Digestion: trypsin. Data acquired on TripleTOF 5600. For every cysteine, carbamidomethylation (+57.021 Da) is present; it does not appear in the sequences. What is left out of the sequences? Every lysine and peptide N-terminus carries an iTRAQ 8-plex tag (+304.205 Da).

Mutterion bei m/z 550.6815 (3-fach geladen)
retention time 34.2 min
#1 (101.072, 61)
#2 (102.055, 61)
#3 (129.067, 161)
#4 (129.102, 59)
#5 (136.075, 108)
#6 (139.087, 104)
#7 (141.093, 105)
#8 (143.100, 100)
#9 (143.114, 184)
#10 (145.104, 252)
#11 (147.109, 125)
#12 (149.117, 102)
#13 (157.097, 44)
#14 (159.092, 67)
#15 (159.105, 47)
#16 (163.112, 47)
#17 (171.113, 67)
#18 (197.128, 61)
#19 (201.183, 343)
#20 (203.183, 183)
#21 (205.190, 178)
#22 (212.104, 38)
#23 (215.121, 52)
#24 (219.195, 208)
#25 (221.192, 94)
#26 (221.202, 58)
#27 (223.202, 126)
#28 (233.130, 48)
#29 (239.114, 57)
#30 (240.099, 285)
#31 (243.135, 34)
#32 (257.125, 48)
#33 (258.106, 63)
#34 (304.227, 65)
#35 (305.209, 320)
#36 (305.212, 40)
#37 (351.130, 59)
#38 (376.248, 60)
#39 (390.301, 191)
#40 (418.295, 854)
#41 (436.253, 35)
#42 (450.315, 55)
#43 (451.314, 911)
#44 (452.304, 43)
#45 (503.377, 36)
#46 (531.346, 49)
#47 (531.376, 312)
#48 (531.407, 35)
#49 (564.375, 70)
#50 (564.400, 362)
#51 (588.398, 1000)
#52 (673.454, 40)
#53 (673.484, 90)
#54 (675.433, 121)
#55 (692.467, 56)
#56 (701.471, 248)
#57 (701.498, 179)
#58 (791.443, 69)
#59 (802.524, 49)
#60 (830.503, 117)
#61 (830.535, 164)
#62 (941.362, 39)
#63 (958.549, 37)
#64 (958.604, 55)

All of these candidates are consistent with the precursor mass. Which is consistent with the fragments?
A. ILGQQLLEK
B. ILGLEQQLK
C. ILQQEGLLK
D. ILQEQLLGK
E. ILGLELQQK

The peptide is ILGLEQQLK (B). Looking at matched b and y ions, we get 4 for A, 9 for B, 4 for C, 3 for D and 6 for E.

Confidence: 0.99
Annotated peaks:
451.314	y1
564.400	y2
692.467	y3
418.295	b1
531.376	b2
588.398	b3
701.498	b4
830.535	b5
958.604	b6
675.433	y3-NH3
390.301	a1
503.377	a2
673.484	a4
171.113	int. LG
240.099	int. EQ-H2O
243.135	int. LE
257.125	int. QQ
258.106	int. EQ
101.072	imm(Q)
102.055	imm(E)
305.212	intact tag